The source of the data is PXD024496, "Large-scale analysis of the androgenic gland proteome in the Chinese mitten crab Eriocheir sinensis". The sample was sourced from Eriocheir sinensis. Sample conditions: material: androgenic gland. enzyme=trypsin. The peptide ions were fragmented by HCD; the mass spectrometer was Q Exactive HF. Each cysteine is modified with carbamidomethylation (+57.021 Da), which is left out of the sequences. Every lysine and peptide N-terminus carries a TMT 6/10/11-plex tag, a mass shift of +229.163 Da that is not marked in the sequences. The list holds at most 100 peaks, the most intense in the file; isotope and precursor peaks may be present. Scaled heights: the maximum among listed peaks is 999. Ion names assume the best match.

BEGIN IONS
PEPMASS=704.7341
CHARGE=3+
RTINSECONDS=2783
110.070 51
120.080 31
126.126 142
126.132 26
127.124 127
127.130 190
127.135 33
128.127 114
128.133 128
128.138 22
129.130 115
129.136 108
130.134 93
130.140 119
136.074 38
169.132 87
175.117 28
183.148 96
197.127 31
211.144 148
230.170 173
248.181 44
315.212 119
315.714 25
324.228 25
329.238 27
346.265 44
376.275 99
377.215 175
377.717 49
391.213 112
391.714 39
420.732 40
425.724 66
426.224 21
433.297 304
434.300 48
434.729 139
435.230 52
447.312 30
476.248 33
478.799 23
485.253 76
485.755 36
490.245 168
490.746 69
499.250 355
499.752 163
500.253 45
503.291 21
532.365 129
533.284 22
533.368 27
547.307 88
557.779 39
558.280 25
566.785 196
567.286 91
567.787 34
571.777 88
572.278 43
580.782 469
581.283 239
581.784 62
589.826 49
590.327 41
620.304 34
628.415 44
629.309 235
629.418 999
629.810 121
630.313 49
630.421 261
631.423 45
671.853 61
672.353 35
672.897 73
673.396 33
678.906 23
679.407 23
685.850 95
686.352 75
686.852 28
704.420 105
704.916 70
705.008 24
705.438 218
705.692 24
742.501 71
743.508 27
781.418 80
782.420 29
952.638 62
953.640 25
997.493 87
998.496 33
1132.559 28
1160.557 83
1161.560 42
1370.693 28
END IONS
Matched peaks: y1 +K (376.28), y2 +G (433.30), y3 +V (532.37), y4 +P (629.42), y4++ (315.21), y5 +I (742.50), y7 +PL (952.64), b1 +V (329.24), b2 +W(+31.99) (547.31), b4 +PH (781.42), b4++ (391.21), b5++ +S (434.73), b6 +E (997.49), b6++ (499.25), b7 +Y (1160.56), b7++ (580.78), b8++ +P (629.31), b9 +L (1370.69), b9++ (685.85), b5-H2O++ (425.72), b6-H2O++ (490.25), b7-H2O++ (571.78), b8-H2O++ (620.30), a7 (1132.56), internal PV-CO (169.13), internal PL-CO (183.15), internal PV (197.13), internal PL (211.14), internal PLI (324.23), immonium H (110.07), immonium Y (136.07), cleaved tag (230.17), tag reporter (126.13), tag reporter (126.13), tag reporter (127.12), tag reporter (127.13), tag reporter (127.14), tag reporter (128.13), tag reporter (128.13), tag reporter (128.14), tag reporter (129.13), tag reporter (129.14), tag reporter (130.13), tag reporter (130.14), y4++ isotope (315.71), b4++ isotope (391.71), b5-H2O++ isotope (426.22), y2 isotope (434.30), b5++ isotope (435.23), b6-H2O++ isotope (490.75), b6++ isotope (499.75), b6++ 2nd isotope (500.25), y3 isotope (533.37), b7-H2O++ isotope (572.28), b7++ isotope (581.28), b7++ 2nd isotope (581.78), b8++ isotope (629.81), b8++ 2nd isotope (630.31), y4 isotope (630.42), y4 2nd isotope (631.42), b9++ isotope (686.35), b9++ 2nd isotope (686.85), y5 isotope (743.51), b4 isotope (782.42), y7 isotope (953.64), b6 isotope (998.50), b7 isotope (1161.56)
Peptide matches:
1. VW(+31.99)PHSEYPLIPVGK (prob. 0.90)
PTMs: dioxidation on W2 | Elemental formula: C95[13C]8H156N20[15N]2O25 | Monoisotopic mass: 2111.1821 Da | Precursor error: -0.8 ppm | Explained intensity: 80% | Cleavages seen: 12 of 13 | Measured neutral mass: 2111.180 Da | Stretches of unproven order: P3-H4